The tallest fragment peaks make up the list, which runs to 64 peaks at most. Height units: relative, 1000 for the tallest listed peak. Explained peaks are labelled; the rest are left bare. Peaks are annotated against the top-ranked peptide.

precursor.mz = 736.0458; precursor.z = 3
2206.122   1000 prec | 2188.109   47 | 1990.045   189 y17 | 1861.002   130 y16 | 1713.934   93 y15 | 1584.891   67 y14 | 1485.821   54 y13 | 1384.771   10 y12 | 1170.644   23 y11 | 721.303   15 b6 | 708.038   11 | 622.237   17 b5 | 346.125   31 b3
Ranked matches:
1. SEEFEVTK[hydroxyisobutyryl]TAVSHRPGAFK | 40%
2. anything else | 60%

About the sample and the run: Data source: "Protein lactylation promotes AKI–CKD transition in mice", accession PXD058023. The sample originates from Mus musculus. Sample details: material: kidney. Protease: trypsin. What were the spectra measured on? timsTOF Pro. Fragment peaks have been charge-reduced to 1+ wherever their charge could be determined.